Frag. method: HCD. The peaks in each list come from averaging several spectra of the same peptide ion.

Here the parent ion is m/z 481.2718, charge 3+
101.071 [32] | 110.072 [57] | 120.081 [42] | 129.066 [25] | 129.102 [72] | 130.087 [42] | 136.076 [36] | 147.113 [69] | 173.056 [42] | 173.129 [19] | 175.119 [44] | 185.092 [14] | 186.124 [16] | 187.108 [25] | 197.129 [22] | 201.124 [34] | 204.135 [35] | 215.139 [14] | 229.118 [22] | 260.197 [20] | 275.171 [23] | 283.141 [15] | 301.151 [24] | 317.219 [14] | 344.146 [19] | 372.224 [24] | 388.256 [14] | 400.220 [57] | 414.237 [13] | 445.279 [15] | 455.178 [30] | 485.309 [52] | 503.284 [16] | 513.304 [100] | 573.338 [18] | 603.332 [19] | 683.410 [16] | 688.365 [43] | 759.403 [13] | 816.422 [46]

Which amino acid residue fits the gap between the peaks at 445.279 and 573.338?
The residue mass of glutamine (Q) is 128.059, which matches the gap of 128.059.

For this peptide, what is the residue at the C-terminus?
Lysine (K)

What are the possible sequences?
KGDVIIGAN[+0.9840]QQAVK (very high, 99%)

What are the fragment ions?
147.113: y1 +K, 317.219: y3 +AV, 445.279: y4 +Q, 573.338: y5 +Q, 688.365: y6 +N[+0.9840], 759.403: y7 +A, 816.422: y8 +G, 186.124: b2 +KG, 301.151: b3 +D, 400.220: b4 +V, 513.304: b5 +I, 683.410: b7 +IG, 129.102: y1-18, 130.087: y1-17, 283.141: b3-18, 372.224: a4, 485.309: a5, 101.071: imm Q

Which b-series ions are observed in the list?
b2, b3, b4, b5 and b7.

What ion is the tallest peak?
The signal at m/z 513.304 is annotated b5: the first 5 residues (KGDVI), charge 1+.

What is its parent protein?
Periplasmic serine endoprotease DegP (degP, P0C0V0), residues 429 to 442.

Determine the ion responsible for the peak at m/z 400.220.
m/z 400.220 is assigned as b4, that is, the first 4 residues (KGDV), charge 1+.